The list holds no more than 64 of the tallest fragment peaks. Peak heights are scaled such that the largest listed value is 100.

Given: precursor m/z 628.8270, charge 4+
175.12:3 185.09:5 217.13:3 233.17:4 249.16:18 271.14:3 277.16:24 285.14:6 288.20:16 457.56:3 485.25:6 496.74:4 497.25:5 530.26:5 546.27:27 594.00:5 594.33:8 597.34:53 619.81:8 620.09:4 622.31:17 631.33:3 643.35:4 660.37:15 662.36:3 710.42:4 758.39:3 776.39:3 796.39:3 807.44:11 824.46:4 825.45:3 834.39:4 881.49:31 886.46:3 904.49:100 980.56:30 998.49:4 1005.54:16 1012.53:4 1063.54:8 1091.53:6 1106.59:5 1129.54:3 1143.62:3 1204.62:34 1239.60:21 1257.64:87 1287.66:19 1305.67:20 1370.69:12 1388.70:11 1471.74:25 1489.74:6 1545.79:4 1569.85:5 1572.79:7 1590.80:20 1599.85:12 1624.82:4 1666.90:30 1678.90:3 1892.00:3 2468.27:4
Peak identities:
  660.37 y5
  807.44 y6 +F
  904.49 y7 +P
  1005.54 y8 +T
  1106.59 y9 +T
  1678.90 y15
  285.14 b2 +HF
  485.25 b4 +SI
  622.31 b5 +H
  834.39 b7 +PD
  496.74 b9²⁺ +TG
  1091.53 b10 +V
  546.27 b10²⁺
  1204.62 b11 +I
  1305.67 b12 +T
  530.26 y4-NH3
  643.35 y5-NH3
  1287.66 b12-H2O
  1388.70 b13-H2O
  1489.74 b14-H2O
  1590.80 b15-H2O
  1063.54 a10
Putative peptide: HFSIHPDTGVITTTTPFLDREK (confidence 99%)
PTMs: none | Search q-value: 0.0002 | From protein: Desmocollin-1 (DSC1, Q08554) | Protein positions: 293-314 | Taxon: Homo sapiens

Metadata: Derived from Homo sapiens. enzyme=trypsin. MS/MS acquired on Orbitrap Exploris 480. Multiply charged fragments may be listed at their singly charged m/z, since the data were charge-deconvoluted.